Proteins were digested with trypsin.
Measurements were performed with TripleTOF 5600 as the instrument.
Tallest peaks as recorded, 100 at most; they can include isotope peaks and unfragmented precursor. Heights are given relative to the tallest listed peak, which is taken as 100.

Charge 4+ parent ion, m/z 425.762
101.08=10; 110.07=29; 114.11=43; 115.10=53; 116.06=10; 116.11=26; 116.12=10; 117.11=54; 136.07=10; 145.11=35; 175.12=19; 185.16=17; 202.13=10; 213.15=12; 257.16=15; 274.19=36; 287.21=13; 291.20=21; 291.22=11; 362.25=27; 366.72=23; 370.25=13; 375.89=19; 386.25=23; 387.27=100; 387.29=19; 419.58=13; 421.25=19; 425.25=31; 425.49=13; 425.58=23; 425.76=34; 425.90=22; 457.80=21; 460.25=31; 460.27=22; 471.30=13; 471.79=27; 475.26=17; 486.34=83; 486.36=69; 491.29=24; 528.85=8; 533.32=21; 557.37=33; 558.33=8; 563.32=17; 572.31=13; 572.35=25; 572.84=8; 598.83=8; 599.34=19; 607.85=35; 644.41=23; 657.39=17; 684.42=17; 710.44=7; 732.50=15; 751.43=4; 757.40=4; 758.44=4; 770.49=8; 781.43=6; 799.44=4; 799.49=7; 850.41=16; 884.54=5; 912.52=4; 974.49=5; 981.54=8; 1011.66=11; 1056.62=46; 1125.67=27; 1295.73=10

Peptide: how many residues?
It contains 13 residues.

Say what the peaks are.
mz,ion
175.12,y1 +R
274.19,y2 +V
387.27,y3 +L
486.34,y4 +V
557.37,y5 +A
644.41,y6 +S
758.44,y7 +N
460.25,b3 +[+144.1021]-ISD
366.72,b4^2 +K[+144.1021]
471.79,b6^2 +PI
1056.62,b7 +N
607.85,b9^2 +SA
657.39,b10^2 +V
257.16,y2-17
370.25,y3-17
1125.67,b8-18
563.32,b8-18^2
598.83,b9-18^2
599.34,b9-17^2
1295.73,b10-18
421.25,precursor-18^4
425.76,precursor^4
475.26,int(SDK[+144.1021])
572.31,int(SDK[+144.1021]P)
114.11,tag reporter
115.10,tag reporter
116.11,tag reporter
116.12,tag reporter
117.11,tag reporter

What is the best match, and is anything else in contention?
[+144.1021]-ISDK[+144.1021]PINSAVLVR
Conf.: very high

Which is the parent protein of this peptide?
Calcium-dependent protein kinase 29 (CPK29, Q8RWL2), residues 348 to 360; the same sequence is also encoded elsewhere (other genes: 3).

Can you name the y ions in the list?
y1, y2, y3, y4, y5, y6 and y7.

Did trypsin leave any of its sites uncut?
No.

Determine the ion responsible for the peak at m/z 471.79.
The signal at m/z 471.79 corresponds to b6^2, namely the first 6 residues (ISDKPI), charge 2+.